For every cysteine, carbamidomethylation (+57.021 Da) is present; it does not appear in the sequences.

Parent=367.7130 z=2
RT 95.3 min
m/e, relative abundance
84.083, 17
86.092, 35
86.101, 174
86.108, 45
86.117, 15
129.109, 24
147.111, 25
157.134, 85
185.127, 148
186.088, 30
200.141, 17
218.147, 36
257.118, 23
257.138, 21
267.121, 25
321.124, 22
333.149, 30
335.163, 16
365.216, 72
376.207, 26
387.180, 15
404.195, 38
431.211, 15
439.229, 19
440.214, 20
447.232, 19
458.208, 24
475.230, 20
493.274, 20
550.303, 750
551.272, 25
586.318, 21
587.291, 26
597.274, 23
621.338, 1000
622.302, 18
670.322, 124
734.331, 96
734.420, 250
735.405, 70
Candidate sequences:
#1 IAGQFAK, secure, 99%
Modified residues: none | Molecular formula: C34H55N9O9 | Precursor error: -1.1 ppm | Share of listed intensity explained: 69% | Observed mass: 733.411 Da
Peak identities:
y1	147.111
y2	218.147
y3	365.216
y4	493.274
y5	550.303
y6	621.338
b2	185.127
a2	157.134
prec	734.420

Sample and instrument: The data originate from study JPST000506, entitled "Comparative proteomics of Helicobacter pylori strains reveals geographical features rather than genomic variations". Experimental condition: organism: Helicobacter pylori. Enzyme: trypsin.